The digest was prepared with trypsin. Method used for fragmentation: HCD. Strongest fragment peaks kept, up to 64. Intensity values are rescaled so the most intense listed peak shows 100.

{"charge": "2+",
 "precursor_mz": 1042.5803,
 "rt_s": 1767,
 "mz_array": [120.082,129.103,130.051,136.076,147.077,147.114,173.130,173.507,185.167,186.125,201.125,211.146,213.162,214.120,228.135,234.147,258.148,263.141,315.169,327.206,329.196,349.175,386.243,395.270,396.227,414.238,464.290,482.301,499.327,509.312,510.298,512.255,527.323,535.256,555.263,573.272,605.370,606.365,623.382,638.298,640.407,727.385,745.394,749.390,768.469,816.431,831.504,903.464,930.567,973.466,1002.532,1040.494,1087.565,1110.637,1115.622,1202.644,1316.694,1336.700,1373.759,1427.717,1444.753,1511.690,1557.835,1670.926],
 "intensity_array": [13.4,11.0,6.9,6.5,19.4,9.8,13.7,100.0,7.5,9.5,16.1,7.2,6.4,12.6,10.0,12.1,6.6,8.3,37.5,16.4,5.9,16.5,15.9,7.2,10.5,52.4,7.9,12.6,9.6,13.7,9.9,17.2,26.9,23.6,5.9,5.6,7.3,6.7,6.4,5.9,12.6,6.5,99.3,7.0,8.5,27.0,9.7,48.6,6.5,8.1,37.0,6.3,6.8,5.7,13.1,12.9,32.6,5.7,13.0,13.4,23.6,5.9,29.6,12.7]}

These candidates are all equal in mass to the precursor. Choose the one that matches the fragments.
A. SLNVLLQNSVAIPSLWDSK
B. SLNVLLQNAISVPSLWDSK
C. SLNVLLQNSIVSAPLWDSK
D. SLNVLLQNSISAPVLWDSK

Option C: SLNVLLQNSIVSAPLWDSK.

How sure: almost certain
Explained peaks:
129.10	y1-H2O
147.11	y1
173.13	a2
185.17	int(VL-CO)
186.13	int(NV-CO)
201.13	b2
211.15	int(PL)
213.16	int(VL)
214.12	int(NV)
228.14	int(LN)
234.15	y2
258.15	int(VSA)
315.17	b3
327.21	int(LNV)
349.18	y3
386.24	a4
396.23	b4-H2O
414.24	b4
499.33	a5
509.31	b5-H2O
510.30	b5-NH3
512.26	int(PLWD)
527.32	b5
535.26	y4
623.38	b6-NH3
640.41	b6
727.39	y6-H2O
745.39	y6
768.47	b7
816.43	y7
903.46	y8
1002.53	y9
1115.62	y10
1202.64	y11
1316.69	y12
1427.72	y13-NH3
1444.75	y13
1557.84	y14
1670.93	y15